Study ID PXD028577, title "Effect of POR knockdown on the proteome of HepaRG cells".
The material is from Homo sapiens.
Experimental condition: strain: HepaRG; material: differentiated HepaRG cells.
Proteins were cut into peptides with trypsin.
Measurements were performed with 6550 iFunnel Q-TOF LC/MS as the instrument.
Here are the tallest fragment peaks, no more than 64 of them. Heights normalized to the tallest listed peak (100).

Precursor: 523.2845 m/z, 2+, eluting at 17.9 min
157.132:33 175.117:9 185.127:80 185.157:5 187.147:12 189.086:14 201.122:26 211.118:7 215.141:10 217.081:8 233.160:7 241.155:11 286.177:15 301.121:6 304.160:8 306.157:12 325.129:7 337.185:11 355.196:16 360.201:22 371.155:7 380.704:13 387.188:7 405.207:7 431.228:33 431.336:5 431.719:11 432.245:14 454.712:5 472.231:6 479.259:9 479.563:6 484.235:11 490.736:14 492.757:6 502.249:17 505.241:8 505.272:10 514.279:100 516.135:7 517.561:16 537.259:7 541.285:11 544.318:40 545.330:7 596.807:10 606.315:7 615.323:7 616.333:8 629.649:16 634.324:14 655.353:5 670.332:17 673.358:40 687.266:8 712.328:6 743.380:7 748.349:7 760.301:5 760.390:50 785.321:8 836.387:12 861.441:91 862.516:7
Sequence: ALTSELANAR (prob. 99%)
PTMs: none
Elemental formula: C43H76N14O16
Theoretical neutral mass: 1044.5564 Da
Error: -1.8 ppm
Share of listed intensity explained: 62%
Protein match: Moesin (MSN, P26038)
Order not fixed by the main ion series: A1-L2, N8-A9
Fragment ions: 175.117 y_1, 360.201 y_3, 431.228 y_4, 544.318 y_5, 673.358 y_6, 337.185 y_6^2, 760.390 y_7, 380.704 y_7^2, 861.441 y_8, 185.127 b_2, 286.177 b_3, 502.249 b_5, 615.323 b_6, 655.353 y_6-H2O, 743.380 y_7-NH3, 479.259 y_9-NH3^2, 355.196 b_4-H2O, 484.235 b_5-H2O, 157.132 a_2, 514.279 p-H2O^2, 189.086 int. TS, 217.081 int. SE